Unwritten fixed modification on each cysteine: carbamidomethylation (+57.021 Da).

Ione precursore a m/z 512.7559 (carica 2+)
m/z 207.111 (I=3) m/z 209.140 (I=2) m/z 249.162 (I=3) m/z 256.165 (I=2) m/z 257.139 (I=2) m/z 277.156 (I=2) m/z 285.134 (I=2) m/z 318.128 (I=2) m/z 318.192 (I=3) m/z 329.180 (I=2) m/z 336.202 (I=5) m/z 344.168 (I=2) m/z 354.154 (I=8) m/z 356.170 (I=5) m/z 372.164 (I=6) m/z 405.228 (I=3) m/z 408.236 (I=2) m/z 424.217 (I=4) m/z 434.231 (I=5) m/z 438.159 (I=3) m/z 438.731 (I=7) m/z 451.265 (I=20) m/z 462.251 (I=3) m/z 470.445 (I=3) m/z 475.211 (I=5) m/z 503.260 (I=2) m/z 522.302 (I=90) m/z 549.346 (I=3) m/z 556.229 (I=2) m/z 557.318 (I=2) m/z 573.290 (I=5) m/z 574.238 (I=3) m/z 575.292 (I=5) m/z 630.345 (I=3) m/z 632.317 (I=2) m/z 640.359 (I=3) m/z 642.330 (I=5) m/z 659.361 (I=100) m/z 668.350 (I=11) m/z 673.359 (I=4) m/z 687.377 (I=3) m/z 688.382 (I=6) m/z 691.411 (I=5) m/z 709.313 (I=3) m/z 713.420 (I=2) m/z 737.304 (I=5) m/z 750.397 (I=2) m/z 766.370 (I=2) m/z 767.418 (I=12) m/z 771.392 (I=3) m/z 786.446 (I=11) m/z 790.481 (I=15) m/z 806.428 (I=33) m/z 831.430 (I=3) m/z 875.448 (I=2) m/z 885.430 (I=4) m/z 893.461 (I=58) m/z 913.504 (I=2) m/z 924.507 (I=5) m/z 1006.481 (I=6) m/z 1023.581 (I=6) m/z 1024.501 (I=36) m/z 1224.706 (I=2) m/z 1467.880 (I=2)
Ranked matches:
* MSFHAYIR | very strong
PTMs: none
Molecular formula: C47H69N13O11S
Theoretical neutral mass: 1023.4960 Da
Precursor error: +1.2 ppm
Matched intensity: 67%
Order not fixed by the main ion series: I7-R8
Identified fragments: [(257.139, "int. FH-CO"), (277.156, "int. YI"), (285.134, "int. FH"), (354.154, "int. SFH-H2O"), (356.170, "int. FHA"), (372.164, "int. SFH"), (451.265, "y3"), (522.302, "y4"), (556.229, "b5-H2O"), (574.238, "b5"), (642.330, "y5-NH3"), (659.361, "y5"), (709.313, "a6"), (737.304, "b6"), (806.428, "y6"), (875.448, "y7-H2O"), (893.461, "y7"), (1024.501, "p")]

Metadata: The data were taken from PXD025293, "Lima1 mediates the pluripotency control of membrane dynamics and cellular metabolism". Biological source: Mus musculus. The study examines the role of Lima1 in mouse embryos and pluripotent stem cells, including its control by the naive pluripotency circuit and its function in membrane blebbing and mitochondrial energetics. This proteomics dataset identifies potential Lima1 interactors by proximity-dependent biotinylation followed by enrichment of biotinylated peptides. Sample details: treatment: proximity-dependent biotinylation of Lima1 interactors; extract: anti-biotin antibody enrichment of biotinylated peptides. Proteolysis was carried out with trypsin. Tandem mass spectra were obtained on timsTOF Pro. Note that fragments of known charge are reported as if singly charged.